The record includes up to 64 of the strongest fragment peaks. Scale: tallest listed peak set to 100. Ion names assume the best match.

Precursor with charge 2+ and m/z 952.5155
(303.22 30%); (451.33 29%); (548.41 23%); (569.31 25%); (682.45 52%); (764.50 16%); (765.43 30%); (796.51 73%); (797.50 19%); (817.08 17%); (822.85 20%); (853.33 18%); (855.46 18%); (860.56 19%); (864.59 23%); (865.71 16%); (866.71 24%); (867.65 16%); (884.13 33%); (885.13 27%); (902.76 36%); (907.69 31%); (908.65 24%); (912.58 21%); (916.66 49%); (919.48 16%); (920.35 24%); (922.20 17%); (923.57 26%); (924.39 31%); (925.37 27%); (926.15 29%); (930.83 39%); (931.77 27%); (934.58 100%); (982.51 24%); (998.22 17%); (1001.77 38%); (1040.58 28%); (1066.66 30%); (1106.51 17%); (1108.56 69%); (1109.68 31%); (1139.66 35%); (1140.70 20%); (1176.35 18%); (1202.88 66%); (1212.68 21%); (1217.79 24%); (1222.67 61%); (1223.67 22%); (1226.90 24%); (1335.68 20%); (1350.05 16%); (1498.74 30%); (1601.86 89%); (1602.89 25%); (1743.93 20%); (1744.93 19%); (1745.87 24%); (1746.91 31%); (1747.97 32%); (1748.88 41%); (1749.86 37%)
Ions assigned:
y2 303.22
y6 765.43
y7 864.59
y9 1108.56
y10 1222.67
y11 1335.68
y12 1498.74
b2 569.31
b3 682.45
b4 796.51
b6 1040.58
b7 1139.66
b11 1601.86
b4 isotope 797.50
y9 isotope 1109.68
b7 isotope 1140.70
y10 isotope 1223.67
b11 isotope 1602.89
Best match: (tmtpro)-TYINPFVSFIDQR
Confidence: 0.90
Close rivals: (tmtpro)-TYINPFVSFLDQR (0.05)
Chemical formula: C83[13C]7H135N19[15N]2O24 | Calculated mass: 1903.0164 Da | Precursor error: +0.0 ppm | Intensity explained: 35% | Neutral mass: 1903.016 Da | Order taken from the database: P5-F6, S8-D11, Q12-R13

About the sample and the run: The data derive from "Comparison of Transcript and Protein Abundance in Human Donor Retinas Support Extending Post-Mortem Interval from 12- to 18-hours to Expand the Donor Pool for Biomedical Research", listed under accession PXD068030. Sample organism: Homo sapiens. Sample conditions: material: retina (macular punch inferior to fovea); mixed in multiplex: post-mortem interval 12 h and 18 h, 7 donors; fraction: high pH fraction 32% acetonitrile. Proteolytic enzyme: trypsin. Run on Orbitrap Eclipse, fragmented with CID. Expect fragment mass errors of up to 0.5 m/z.